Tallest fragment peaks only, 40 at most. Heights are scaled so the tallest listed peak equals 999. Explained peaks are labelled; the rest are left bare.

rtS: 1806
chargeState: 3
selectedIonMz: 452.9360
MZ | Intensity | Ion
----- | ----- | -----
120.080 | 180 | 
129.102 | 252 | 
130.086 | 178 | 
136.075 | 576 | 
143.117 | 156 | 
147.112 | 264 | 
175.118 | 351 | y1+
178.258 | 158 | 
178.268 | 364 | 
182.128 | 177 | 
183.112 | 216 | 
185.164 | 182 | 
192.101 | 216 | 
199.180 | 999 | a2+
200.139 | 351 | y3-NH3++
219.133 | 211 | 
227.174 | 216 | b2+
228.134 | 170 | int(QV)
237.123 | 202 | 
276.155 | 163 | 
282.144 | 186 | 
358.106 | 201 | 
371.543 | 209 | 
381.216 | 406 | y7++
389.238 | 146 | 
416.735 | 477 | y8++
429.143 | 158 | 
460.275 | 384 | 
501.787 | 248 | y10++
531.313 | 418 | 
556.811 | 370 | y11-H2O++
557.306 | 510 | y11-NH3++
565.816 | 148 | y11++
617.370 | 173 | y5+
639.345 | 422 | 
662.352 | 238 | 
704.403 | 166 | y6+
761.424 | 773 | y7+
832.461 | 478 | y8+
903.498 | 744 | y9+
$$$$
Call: LIQVAAGSSNLKR
Probability: 0.99
Mods: none; Theoretical neutral mass: 1355.7885 Da; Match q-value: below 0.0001; Protein match: aldehyde dehydrogenase (NAD(+)) (ALDH2, A0A096N8X2); Precursor neutral mass: 1355.786 Da; Residues whose order the peaks leave open: S9-K12
Probably mixed in: EDMAALEK/2 at m/z 453.71, with 147.112 -> y1+, 276.155 -> y2+, 389.238 -> y3+, 460.275 -> y4+, 531.313 -> y5+, 662.352 -> y6+

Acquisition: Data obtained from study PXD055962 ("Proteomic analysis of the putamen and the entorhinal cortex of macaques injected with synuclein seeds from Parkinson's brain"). The protease used was trypsin. The measurements used Orbitrap Fusion Lumos as the mass spectrometer and HCD for fragmentation.